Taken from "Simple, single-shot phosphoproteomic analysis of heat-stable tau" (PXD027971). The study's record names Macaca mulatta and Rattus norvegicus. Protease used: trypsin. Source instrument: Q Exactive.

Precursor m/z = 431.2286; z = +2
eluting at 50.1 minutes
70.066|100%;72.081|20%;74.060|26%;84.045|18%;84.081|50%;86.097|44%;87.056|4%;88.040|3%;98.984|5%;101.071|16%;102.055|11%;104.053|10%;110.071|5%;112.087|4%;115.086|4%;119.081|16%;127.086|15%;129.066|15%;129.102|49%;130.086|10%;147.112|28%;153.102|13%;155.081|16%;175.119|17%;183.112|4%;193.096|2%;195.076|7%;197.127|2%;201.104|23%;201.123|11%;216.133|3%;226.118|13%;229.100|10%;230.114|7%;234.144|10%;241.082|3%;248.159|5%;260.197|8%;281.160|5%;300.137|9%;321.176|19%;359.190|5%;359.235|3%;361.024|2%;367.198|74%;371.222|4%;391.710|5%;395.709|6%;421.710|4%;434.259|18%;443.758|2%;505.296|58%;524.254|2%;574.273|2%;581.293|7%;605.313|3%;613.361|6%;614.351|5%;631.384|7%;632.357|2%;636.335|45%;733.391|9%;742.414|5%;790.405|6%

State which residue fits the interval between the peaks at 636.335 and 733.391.
The spacing of 97.056 matches proline (P), whose residue mass is 97.053.

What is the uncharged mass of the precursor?
Mass (neutral) 860.443 Da, computed as (m/z − 1.00728) × 2.

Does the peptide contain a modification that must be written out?
No reportable modification.

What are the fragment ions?
y1 +K: 147.112
y2 +S: 234.144
y3 +S: 321.176
y4 +L: 434.259
y5 +A: 505.296
y6 +M: 636.335
y7 +P: 733.391
y7^2+: 367.198
y8 +G: 790.405
y8^2+: 395.709
b2 +AG: 129.066
b3 +P: 226.118
y1-H2O: 129.102
y1-NH3: 130.086
y2-H2O: 216.133
a2: 101.071
GP-CO internal: 127.086
GP internal: 155.081
LS-H2O internal: 183.112
PM-CO internal: 201.104
LS internal: 201.123
PM internal: 229.100
PMA internal: 300.137
ALSS internal: 359.190
immonium P: 70.066
immonium K-NH3: 84.081
immonium L/I: 86.097
immonium M: 104.053

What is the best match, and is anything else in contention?
AGPMALSSK
Match confidence: very high, 99%

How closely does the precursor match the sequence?
The mass error is +0.1 ppm, as the calculated m/z is 431.2286.

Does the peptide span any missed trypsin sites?
The peptide contains none.